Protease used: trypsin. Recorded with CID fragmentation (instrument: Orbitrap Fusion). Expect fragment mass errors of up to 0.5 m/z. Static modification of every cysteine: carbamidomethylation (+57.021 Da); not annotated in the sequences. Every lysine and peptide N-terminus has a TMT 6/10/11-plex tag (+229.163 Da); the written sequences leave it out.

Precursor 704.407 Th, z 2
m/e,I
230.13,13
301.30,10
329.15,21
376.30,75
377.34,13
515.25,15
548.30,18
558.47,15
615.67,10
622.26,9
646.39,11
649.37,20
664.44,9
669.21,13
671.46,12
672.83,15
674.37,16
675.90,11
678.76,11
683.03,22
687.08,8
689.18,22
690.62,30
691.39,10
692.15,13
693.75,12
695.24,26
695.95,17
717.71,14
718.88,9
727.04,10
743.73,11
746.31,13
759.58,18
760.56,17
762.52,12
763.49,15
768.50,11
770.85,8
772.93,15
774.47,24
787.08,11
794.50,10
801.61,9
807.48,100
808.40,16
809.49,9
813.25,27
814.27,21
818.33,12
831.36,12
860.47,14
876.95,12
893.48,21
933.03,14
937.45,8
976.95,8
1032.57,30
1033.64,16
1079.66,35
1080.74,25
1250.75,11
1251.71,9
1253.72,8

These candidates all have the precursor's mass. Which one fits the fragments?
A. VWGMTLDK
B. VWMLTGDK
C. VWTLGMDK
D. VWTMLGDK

B, which is VWMLTGDK. How many b and y ions does each candidate match? 6 for A, 12 for B, 7 for C and 8 for D.

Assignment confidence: 0.99
Assigned peaks:
301.30 a1
329.15 b1
376.30 y1
377.34 y1+i
515.25 b2
548.30 y3
646.39 b3
649.37 y4
759.58 b4
762.52 y5
860.47 b5
893.48 y6
1032.57 b7
1033.64 b7+i
1079.66 y7
1080.74 y7+i